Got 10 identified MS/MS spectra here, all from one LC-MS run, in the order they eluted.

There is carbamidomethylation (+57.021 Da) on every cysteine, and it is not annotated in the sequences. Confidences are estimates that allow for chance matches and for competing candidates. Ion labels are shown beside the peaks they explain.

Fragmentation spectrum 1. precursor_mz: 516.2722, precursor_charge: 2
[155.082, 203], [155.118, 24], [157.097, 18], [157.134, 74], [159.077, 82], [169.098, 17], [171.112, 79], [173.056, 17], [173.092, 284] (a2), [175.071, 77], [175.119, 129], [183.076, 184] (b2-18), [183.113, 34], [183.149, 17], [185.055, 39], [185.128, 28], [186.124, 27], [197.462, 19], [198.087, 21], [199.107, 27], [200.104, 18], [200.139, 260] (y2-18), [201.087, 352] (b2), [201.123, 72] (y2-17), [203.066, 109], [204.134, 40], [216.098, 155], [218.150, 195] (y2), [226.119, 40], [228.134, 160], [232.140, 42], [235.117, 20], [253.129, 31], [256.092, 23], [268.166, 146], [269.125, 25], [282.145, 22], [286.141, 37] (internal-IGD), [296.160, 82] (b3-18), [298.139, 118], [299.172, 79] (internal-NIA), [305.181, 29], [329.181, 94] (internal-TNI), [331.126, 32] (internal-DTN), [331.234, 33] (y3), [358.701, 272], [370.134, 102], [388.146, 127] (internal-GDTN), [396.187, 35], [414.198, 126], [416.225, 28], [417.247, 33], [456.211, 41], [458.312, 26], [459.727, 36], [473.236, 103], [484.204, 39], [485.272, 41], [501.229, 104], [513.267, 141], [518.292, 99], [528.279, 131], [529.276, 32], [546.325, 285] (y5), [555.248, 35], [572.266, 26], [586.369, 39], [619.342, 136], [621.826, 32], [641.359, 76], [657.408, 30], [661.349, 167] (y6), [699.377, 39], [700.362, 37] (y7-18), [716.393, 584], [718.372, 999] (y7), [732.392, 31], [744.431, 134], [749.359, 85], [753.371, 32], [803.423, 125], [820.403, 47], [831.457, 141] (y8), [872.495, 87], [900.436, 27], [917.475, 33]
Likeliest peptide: EAIGDTNIAK (confidence 0.99)
Modified residues: none
Formula: C43H74N12O17
Error: +0.3 ppm
Cleavages seen: 6 of 9

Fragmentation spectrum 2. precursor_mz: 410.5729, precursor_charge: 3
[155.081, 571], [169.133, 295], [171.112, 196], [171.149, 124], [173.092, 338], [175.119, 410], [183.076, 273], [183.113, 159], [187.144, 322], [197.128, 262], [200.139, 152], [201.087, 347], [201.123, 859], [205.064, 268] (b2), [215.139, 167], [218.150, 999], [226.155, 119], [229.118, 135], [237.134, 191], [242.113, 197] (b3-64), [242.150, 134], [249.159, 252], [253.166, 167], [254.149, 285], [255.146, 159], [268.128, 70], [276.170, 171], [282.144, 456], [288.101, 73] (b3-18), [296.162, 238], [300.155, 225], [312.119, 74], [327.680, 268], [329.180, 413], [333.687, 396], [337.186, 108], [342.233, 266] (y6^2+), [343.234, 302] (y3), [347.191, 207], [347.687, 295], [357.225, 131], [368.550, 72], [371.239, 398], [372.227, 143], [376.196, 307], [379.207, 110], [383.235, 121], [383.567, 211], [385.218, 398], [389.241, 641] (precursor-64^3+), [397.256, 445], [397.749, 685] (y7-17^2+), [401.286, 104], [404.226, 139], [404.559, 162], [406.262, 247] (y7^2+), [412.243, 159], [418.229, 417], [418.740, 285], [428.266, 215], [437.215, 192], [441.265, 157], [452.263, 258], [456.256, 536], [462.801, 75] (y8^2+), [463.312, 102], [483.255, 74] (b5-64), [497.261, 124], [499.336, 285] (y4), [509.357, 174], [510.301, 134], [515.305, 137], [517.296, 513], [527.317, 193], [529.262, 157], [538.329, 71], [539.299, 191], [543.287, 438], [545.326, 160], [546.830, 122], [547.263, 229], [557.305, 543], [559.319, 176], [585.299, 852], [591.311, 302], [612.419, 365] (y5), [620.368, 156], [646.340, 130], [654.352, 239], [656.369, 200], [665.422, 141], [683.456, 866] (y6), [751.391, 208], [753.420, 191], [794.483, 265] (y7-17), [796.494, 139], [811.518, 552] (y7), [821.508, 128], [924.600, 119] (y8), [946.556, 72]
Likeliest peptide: M[Oxidation]GTIQALRPVK (confidence 0.99)
Modified residues: oxidation on M1
Formula: C53H96N16O15S
Error: +0.6 ppm
Cleavages seen: 7 of 10
Probably co-isolated: RVEAEVEAEAK, charge 3, m/z 410.88; its peaks: 218.150 -> y2; 347.191 -> y3; 385.218 -> b3; 418.229 -> y4; 456.256 -> b4; 585.299 -> b5; 646.340 -> y6

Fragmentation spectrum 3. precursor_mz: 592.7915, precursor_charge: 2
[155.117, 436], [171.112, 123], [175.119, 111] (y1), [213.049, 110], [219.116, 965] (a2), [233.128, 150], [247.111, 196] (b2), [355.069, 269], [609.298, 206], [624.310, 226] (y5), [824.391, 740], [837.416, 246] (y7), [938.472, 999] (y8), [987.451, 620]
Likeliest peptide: M[Oxidation]VTNVTNFSR (confidence 0.90)
Modified residues: oxidation on M1
Formula: C49H81N15O17S
Error: +2.4 ppm
Cleavages seen: 4 of 9

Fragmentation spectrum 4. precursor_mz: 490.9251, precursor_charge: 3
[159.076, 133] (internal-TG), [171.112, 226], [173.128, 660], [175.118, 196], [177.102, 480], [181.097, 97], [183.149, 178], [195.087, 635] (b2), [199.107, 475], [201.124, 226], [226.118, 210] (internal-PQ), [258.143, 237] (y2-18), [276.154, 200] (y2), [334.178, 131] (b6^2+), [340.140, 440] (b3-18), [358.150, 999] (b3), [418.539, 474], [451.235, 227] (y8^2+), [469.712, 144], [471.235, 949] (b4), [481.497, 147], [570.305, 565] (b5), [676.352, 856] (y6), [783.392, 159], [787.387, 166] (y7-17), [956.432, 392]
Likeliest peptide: HGYLVPQTGELEK (confidence 0.99)
Modified residues: none
Formula: C66H103N17O21
Error: +1.4 ppm
Cleavages seen: 7 of 12

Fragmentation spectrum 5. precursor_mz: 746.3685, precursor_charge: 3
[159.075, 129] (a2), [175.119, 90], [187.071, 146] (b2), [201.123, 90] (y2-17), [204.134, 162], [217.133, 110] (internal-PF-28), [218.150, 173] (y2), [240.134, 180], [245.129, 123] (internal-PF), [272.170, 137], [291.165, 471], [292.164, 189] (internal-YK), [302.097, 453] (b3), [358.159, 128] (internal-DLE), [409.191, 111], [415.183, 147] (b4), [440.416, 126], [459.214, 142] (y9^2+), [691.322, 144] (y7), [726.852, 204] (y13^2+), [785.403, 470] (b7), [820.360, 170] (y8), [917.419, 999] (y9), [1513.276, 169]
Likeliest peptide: DADLEKLPFYKPEEGSAEAK (confidence 0.90)
Modified residues: none
Formula: C100H153N23O35
Error: -2.8 ppm
Cleavages seen: 8 of 19

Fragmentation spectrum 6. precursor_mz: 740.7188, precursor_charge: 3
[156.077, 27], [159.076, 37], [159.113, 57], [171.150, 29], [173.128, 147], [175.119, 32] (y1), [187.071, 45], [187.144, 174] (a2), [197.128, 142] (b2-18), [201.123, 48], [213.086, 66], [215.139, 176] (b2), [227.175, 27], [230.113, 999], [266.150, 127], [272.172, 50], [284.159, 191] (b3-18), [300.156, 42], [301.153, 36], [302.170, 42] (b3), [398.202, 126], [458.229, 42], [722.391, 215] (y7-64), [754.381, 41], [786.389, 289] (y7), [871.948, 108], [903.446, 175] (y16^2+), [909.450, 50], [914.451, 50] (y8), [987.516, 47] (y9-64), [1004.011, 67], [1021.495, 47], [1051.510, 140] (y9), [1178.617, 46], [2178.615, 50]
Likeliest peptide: LTSILEDAVQVHQPPM[Oxidation]VNGR (confidence 0.90)
Modified residues: oxidation on M16
Formula: C95H158N28O31S
Error: -1.0 ppm
Cleavages seen: 7 of 19

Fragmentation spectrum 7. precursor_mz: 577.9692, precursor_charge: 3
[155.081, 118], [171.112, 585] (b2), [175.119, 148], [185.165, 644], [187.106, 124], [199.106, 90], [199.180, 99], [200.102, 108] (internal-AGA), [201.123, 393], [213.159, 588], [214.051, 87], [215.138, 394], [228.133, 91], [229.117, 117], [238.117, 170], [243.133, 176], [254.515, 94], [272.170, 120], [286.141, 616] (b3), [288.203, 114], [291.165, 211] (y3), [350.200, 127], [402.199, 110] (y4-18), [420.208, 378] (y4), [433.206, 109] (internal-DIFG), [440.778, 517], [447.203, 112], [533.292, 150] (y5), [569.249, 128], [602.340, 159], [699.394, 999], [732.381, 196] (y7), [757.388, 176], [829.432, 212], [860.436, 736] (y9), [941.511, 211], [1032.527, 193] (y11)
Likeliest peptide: GLDIFGPTAGAAQLEGSK (confidence 0.90)
Modified residues: none
Formula: C76H122N20O26
Error: +1.1 ppm
Cleavages seen: 8 of 17

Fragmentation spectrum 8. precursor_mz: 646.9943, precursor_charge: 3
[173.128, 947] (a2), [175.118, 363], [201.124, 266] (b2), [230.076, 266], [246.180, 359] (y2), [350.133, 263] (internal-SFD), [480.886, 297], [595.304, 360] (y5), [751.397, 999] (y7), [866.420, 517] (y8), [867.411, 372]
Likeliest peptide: SIASNSVSDVIDGVSFDVK (confidence 0.90)
Modified residues: none
Formula: C83H135N21O32
Error: +1.5 ppm
Cleavages seen: 5 of 18

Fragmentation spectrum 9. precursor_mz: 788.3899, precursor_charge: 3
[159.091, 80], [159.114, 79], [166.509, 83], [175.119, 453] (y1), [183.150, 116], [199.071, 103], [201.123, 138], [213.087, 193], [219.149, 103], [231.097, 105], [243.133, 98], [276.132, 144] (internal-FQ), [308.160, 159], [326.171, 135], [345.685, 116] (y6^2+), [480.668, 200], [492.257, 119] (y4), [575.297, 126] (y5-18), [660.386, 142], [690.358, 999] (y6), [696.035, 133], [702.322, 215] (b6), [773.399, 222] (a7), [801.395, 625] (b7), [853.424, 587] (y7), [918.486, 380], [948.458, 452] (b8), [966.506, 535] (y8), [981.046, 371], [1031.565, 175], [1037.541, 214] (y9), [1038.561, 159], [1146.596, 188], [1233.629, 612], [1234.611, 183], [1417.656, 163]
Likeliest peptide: DRDIAMVFQSYALYPTMSVR (confidence 0.90)
Modified residues: none
Formula: C105H163N27O31S2
Error: +1.2 ppm
Cleavages seen: 9 of 19

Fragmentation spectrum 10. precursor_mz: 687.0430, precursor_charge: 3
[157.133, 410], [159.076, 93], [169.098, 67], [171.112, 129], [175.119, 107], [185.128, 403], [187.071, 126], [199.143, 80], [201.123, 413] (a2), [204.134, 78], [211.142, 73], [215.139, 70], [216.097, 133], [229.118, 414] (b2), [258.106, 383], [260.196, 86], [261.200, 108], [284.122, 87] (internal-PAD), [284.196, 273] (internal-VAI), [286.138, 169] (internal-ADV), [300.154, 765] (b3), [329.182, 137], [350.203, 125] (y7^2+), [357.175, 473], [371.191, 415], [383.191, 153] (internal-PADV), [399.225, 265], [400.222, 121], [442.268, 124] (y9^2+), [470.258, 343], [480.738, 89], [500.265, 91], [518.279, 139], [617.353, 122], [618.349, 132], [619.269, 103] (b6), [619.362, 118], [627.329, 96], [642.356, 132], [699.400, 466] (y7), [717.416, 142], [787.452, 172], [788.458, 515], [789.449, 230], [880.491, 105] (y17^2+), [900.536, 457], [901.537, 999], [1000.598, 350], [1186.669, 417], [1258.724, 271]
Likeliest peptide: DLASTMPITFVAIPADVVAK (confidence 0.90)
Modified residues: none
Formula: C94H155N21O28S
Error: +0.0 ppm
Cleavages seen: 5 of 19

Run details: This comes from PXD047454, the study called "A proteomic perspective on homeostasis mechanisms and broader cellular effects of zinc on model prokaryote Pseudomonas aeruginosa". In terms of species, the sample is from Pseudomonas aeruginosa PAO1. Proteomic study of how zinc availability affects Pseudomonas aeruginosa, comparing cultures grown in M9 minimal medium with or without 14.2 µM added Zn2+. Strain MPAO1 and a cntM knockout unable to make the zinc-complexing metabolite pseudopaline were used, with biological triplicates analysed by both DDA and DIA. Proteolysis: trypsin. The mass spectrometer used for acquisition was Q Exactive.